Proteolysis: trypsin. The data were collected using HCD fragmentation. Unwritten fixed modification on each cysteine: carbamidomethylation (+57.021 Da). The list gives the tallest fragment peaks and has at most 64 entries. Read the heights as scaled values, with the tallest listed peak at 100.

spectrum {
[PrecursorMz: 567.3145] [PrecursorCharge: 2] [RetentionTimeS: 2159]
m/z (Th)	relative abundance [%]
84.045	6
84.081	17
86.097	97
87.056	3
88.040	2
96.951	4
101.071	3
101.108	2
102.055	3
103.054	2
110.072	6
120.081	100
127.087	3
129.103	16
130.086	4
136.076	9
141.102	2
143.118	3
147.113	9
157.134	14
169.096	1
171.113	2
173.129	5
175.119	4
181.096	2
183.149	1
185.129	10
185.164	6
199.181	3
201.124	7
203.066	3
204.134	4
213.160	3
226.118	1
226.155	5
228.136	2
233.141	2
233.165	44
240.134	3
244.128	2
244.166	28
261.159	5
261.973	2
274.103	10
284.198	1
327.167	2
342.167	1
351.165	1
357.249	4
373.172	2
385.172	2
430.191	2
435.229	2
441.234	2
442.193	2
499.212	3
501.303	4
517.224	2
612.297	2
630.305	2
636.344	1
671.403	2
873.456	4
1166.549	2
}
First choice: FISDAVGSLPK - 50%; else FISDAVGSIPK - 50%
Leucine and isoleucine cannot be told apart here.
Precursor neutral mass: 1132.614 Da
Peak identities (best match): 147.113 y1; 244.166 y2; 357.249 y3; 501.303 y5; 671.403 y7; 873.456 y9; 261.159 b2; 129.103 y1-H2O; 130.086 y1-NH3; 226.155 y2-H2O; 233.165 a2; 143.118 int(AV-CO); 171.113 int(AV); 173.129 int(IS-CO); 201.124 int(IS); 203.066 int(SD); 226.118 int(VGS-H2O); 228.136 int(AVG); 244.128 int(VGS); 274.103 int(SDA); 373.172 int(SDAV); 84.081 K-NH3 immonium; 86.097 L/I immonium; 88.040 D immonium; 101.108 K immonium; 120.081 F immonium